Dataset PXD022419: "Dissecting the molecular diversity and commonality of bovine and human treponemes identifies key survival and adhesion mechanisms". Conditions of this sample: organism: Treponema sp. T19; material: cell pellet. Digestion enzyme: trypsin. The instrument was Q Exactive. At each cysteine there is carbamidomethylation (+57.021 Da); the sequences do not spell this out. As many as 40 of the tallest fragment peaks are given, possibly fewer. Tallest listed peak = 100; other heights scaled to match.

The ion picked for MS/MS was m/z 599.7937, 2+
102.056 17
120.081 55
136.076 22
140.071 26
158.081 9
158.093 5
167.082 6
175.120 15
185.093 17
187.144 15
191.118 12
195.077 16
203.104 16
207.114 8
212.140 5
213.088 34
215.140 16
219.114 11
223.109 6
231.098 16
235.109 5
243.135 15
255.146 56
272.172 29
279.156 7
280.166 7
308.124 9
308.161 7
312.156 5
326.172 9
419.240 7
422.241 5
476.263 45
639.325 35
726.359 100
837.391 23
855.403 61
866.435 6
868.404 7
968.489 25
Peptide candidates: {"ETLESYGFPR": "99%"}
Modified residues: none; Formula: C54H79N13O18; Mass error: +5.2 ppm; Bond coverage: 8 of 9
Peak labels:
102.056 17 a1
120.081 55 F immonium
136.076 22 Y immonium
140.071 26 none
158.081 9 none
158.093 5 y1-NH3
167.082 6 none
175.120 15 y1
185.093 17 none
187.144 15 int. TL-CO
191.118 12 none
195.077 16 none
203.104 16 a2
207.114 8 none
212.140 5 none
213.088 34 b2-H2O
215.140 16 int. TL
219.114 11 none
223.109 6 none
231.098 16 b2
235.109 5 none
243.135 15 int. LE
255.146 56 y2-NH3
272.172 29 y2
279.156 7 none
280.166 7 none
308.124 9 int. SYG
308.161 7 none
312.156 5 none
326.172 9 b3-H2O
419.240 7 y3
422.241 5 none
476.263 45 y4
639.325 35 y5
726.359 100 y6
837.391 23 y7-H2O
855.403 61 y7
866.435 6 none
868.404 7 none
968.489 25 y8